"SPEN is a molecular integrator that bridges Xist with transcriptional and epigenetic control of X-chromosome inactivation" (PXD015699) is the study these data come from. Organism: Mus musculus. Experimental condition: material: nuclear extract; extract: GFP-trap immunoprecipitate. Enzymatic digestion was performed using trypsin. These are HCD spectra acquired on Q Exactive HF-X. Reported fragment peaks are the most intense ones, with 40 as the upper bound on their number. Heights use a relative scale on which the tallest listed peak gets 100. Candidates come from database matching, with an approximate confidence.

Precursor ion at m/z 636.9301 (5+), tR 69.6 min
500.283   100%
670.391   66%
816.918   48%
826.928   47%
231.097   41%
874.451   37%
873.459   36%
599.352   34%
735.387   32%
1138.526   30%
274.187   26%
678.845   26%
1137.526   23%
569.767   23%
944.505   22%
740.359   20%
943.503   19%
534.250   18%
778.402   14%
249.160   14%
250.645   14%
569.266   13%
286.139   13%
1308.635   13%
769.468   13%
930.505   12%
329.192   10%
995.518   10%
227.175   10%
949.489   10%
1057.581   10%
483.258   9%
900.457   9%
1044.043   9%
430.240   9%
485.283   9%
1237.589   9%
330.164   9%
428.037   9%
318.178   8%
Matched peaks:
231.097 → b2
330.164 → b3
678.845 → y11++
735.387 → y12++
816.918 → y13++
873.459 → y14++
995.518 → y16++
1044.043 → y17++
Suggested sequence: TEVAYVSKDTPMLLYLNTHTALEQMRR (90%)
PTMs: none | Chemical formula: C139H226N38O43S2 | Error: +1.1 ppm | Share of listed intensity explained: 24% | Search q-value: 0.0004 | Source protein: Polyribonucleotide 5'-hydroxyl-kinase Clp1 (Clp1, Q99LI9) | Position in protein: 79-105 | Organism: Mus musculus | Measured neutral mass: 3179.614 Da | Order not shown by the fragments: T1-E2, A4-T10, M12-L13, N17-R27
Another precursor seems to contribute: NNQWAHVICAVAVPEVR (3+), giving y2 274.187, y4 500.283, y5 599.352, y6 670.391, y9 943.503, b10 1137.526